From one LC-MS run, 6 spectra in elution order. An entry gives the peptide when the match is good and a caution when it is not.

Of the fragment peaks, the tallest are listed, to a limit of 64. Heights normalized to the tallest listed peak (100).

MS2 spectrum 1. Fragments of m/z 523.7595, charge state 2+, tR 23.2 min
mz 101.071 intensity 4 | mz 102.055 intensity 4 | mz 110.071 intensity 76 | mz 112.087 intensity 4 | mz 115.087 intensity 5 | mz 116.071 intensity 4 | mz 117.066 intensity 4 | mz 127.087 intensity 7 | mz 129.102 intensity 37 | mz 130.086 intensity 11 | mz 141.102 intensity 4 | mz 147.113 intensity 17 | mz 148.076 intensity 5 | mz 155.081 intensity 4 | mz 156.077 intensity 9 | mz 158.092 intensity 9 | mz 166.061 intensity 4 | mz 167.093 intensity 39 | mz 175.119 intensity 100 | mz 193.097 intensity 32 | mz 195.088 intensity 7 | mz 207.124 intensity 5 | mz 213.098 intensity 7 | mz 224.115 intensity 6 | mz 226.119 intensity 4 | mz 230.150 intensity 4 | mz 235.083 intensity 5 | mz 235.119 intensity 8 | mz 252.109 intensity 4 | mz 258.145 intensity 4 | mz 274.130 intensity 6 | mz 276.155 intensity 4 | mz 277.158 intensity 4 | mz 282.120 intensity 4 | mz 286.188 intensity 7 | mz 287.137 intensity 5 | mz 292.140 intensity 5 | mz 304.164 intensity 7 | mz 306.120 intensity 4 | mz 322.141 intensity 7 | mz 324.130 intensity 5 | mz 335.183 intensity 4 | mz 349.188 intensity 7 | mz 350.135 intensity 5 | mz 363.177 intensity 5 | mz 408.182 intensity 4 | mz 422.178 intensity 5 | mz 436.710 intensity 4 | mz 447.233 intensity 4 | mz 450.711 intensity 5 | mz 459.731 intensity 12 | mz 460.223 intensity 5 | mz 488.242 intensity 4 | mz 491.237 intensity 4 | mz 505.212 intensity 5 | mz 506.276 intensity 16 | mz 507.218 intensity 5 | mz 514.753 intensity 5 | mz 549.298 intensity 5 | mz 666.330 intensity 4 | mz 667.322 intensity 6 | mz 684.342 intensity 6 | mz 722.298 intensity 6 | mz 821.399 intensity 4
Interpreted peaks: y1 = 147.113; y5 = 684.342; y6 = 821.399; y7^2 = 459.731; y8^2 = 488.242; b3 = 226.119; b4 = 363.177; b5 = 491.237; b8^2 = 450.711; y1-18 = 129.102; y1-17 = 130.086; y5-18 = 666.330; y5-17 = 667.322; a2 = 101.071; a4 = 335.183; precursor-18^2 = 514.753; internal-GPH = 292.140; immonium H = 110.071
Top candidate: AGPHQQSH[Carbamidomethyl]K (prob. 70%)

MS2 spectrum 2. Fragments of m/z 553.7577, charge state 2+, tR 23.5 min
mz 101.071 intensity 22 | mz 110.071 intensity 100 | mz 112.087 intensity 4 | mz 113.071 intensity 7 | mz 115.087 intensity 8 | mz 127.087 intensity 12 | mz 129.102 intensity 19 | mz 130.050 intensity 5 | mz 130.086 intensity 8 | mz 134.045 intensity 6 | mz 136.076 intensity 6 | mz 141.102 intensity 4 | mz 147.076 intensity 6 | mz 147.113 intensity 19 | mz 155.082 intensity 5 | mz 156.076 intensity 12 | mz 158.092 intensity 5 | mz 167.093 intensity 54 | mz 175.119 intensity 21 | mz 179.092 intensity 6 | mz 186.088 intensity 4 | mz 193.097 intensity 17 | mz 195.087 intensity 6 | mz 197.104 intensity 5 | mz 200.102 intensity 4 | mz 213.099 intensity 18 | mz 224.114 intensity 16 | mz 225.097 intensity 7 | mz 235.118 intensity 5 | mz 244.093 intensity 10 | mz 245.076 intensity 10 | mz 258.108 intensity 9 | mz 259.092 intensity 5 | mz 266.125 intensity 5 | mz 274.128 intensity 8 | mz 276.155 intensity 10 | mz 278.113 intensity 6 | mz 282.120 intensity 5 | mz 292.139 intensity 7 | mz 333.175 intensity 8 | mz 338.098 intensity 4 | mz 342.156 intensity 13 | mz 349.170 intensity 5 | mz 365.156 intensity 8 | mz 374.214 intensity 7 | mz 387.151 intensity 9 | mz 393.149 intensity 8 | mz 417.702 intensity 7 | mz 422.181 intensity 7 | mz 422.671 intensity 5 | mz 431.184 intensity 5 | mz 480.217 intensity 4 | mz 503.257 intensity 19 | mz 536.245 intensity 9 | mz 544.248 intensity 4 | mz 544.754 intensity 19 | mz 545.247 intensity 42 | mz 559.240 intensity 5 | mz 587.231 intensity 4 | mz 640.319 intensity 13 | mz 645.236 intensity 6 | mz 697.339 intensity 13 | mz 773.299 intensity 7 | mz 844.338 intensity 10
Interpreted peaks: y1 = 175.119; y3 = 374.214; y4 = 503.257; y5 = 697.339; y5^2 = 349.170; y6^2 = 417.702; b2 = 186.088; b7^2 = 431.184; b4-17 = 393.149; b5-17 = 587.231; b7-17 = 844.338; b7-18^2 = 422.181; b7-17^2 = 422.671; a1 = 101.071; a2 = 158.092; precursor-18^2 = 544.754; precursor-17^2 = 545.247; internal-SH-28 = 197.104; internal-QA = 200.102; internal-SH = 225.097; internal-EQ = 258.108; internal-GSH = 282.120; immonium H = 110.071; immonium R-17 = 112.087
Top candidate: QGSHH[Carbamidomethyl]EQAR (prob. 70%)

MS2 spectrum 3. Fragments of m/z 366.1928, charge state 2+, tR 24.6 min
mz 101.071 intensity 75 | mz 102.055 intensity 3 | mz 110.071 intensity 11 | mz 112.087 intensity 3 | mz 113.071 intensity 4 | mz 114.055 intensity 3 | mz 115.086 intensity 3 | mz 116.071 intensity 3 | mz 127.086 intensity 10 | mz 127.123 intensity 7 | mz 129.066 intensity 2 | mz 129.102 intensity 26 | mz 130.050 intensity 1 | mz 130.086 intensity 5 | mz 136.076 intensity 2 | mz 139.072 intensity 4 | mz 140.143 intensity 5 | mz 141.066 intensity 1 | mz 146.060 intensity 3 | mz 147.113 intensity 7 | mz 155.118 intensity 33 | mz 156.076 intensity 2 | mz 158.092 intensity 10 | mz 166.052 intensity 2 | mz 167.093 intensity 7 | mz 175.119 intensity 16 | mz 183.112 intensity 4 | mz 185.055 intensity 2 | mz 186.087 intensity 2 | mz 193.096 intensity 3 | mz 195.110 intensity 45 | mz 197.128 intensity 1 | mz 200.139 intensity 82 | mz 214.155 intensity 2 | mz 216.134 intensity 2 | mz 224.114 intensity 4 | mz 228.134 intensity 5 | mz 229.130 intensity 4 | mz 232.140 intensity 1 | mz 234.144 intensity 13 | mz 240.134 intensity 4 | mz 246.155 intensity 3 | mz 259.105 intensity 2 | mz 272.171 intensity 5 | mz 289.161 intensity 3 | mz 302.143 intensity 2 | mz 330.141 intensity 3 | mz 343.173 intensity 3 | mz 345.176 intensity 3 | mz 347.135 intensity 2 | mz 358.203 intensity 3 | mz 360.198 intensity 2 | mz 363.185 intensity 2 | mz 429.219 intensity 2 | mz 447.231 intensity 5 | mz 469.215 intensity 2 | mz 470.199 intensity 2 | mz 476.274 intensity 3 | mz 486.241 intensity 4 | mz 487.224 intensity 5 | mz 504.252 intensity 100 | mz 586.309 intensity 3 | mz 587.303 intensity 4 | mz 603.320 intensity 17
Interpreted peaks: y1 = 175.119; y2 = 246.155; y3 = 360.198; y4 = 447.231; y5 = 504.252; y6 = 603.320; b1 = 129.066; b2 = 228.134; y1-17 = 158.092; y2-17 = 229.130; y3-17 = 343.173; y4-18 = 429.219; y5-18 = 486.241; y5-17 = 487.224; a1 = 101.071; a2 = 200.139; internal-NA = 186.087; internal-GSN = 259.105; internal-GSNA = 330.141; immonium R-17 = 112.087
Top candidate: [Carbamidomethyl]-AVGSNAR (prob. 85%)

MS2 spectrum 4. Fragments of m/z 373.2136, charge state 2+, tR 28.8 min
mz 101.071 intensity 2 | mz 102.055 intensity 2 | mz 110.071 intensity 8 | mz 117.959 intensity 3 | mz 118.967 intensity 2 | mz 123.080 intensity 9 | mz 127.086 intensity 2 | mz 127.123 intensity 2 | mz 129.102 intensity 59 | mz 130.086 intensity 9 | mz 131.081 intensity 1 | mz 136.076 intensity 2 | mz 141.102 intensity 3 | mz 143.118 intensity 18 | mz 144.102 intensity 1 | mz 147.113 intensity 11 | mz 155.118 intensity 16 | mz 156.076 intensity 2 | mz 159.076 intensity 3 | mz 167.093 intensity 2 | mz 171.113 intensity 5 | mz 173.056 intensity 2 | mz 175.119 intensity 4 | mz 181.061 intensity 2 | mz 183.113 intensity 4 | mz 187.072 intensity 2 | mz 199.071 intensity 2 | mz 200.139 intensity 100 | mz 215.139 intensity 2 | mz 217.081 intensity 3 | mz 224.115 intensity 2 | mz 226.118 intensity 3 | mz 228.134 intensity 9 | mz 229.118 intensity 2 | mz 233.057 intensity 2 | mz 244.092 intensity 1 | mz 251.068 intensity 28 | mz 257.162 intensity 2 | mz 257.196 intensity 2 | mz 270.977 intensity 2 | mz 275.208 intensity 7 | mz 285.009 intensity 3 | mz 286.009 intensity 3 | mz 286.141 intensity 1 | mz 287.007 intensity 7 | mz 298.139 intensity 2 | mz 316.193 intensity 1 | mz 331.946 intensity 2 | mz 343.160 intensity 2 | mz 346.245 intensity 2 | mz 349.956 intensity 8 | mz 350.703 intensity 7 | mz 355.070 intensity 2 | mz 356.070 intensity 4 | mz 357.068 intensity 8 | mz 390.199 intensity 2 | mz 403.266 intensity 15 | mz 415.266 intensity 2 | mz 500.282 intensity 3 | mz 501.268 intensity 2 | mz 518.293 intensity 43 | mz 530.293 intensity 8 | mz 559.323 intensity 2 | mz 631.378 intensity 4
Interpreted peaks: y1 = 147.113; y2 = 275.208; y3 = 346.245; y4 = 403.266; y5 = 518.293; y6 = 631.378; y6^2 = 316.193; b2 = 228.134; b3 = 343.160; y1-18 = 129.102; y1-17 = 130.086; y2-18 = 257.196; y5-18 = 500.282; y5-17 = 501.268; a2 = 200.139; internal-DG = 173.056; internal-LD = 229.118; internal-DGA = 244.092; internal-GAK = 257.162; internal-LDG = 286.141
Top candidate: [Carbamidomethyl]-GLDGAKK (prob. 85%)

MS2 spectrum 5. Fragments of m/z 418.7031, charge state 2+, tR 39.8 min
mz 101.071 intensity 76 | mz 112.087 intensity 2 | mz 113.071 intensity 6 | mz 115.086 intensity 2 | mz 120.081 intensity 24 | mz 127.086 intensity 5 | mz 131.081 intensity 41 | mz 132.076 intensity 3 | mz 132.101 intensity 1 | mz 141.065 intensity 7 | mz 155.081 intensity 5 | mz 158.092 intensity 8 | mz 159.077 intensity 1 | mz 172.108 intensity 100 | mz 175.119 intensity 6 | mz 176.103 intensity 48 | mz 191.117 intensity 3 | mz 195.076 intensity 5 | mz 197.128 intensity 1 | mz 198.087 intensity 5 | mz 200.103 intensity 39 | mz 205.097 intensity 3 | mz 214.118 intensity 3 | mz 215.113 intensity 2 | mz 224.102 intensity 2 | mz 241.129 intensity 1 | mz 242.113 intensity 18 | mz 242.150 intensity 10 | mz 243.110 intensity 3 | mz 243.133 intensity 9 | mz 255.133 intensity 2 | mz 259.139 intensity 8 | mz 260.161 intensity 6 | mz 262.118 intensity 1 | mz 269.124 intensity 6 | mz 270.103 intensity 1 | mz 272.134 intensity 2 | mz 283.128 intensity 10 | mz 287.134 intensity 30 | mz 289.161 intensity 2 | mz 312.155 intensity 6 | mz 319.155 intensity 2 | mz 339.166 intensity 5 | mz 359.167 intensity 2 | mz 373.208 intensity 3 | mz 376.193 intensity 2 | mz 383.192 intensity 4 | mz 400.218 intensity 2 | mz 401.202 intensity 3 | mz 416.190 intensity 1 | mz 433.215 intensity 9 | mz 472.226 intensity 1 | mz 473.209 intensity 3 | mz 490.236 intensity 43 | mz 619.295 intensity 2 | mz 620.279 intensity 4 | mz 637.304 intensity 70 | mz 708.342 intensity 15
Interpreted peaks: y1 = 175.119; y3 = 289.161; y4 = 376.193; y5 = 433.215; y6 = 490.236; y7 = 637.304; y7^2 = 319.155; y8 = 708.342; b2 = 200.103; y1-17 = 158.092; y2-17 = 215.113; y3-17 = 272.134; y4-17 = 359.167; y5-17 = 416.190; y6-18 = 472.226; y6-17 = 473.209; y7-18 = 619.295; y7-17 = 620.279; a1 = 101.071; a2 = 172.108; internal-FG = 205.097; internal-FGG = 262.118; immonium R-17 = 112.087; immonium F = 120.081
Top candidate: [Carbamidomethyl]-AAFGGSGGR (prob. 70%)

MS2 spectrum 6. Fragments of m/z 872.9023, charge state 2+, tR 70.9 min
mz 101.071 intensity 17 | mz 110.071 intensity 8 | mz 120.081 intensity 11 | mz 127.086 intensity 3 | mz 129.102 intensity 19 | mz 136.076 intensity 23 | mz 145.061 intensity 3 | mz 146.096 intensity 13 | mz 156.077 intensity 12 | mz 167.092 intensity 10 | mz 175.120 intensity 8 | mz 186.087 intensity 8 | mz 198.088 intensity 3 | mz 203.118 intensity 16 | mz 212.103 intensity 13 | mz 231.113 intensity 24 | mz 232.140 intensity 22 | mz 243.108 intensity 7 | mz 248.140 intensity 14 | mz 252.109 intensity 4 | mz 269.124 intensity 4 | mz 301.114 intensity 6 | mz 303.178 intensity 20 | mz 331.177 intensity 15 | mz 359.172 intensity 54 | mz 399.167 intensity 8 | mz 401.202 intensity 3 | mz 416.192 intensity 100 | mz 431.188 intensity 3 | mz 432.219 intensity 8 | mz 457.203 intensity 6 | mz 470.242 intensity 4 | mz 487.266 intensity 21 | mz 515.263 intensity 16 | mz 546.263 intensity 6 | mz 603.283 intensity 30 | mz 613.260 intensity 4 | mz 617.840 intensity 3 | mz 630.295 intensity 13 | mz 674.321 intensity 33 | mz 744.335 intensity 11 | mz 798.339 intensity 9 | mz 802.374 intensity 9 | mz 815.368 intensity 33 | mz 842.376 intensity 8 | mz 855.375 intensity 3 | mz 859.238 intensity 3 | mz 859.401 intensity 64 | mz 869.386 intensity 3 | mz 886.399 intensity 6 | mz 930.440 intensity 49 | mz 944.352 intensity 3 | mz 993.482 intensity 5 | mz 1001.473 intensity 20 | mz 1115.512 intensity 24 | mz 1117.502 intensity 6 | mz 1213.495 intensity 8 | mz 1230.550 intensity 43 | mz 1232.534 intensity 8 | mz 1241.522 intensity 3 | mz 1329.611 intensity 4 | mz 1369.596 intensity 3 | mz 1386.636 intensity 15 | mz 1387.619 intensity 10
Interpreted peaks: y1 = 175.120; y2 = 232.140; y3 = 303.178; y4 = 432.219; y5 = 546.263; y6 = 603.283; y7 = 674.321; y8 = 802.374; y9 = 859.401; y10 = 930.440; y11 = 1001.473; y12 = 1115.512; y13 = 1230.550; y14 = 1329.611; y15 = 1386.636; b2 = 231.113; b3 = 359.172; b4 = 416.192; b5 = 515.263; b6 = 630.295; b7 = 744.335; b8 = 815.368; b9 = 886.399; y9-17 = 842.376; y15-17 = 1369.596; b4-17 = 399.167; b6-17 = 613.260; b8-17 = 798.339; b9-17 = 869.386; a1 = 146.096; a2 = 203.118; a3 = 331.177; a5 = 487.266; internal-GQ = 186.087; internal-GQG = 243.108; internal-DNA = 301.114; immonium Q = 101.071; immonium F = 120.081
Top candidate: [Delta:H(2)C(2)]-FGQGVDNAAGQAGNEAGR (prob. 85%)

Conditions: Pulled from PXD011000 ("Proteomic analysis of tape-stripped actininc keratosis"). Species of origin: Homo sapiens. The study evaluates tape stripping of the stratum corneum as a non-invasive way to profile the skin proteome in actinic keratosis. Tape strips from lesional and normal skin of five patients were analysed by label-free LC-MS/MS, each in two technical replicate injections. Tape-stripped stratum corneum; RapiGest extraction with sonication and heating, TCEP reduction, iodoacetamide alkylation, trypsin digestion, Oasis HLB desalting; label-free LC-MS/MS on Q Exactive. Digest: trypsin. Recorded with HCD fragmentation (instrument: Q Exactive).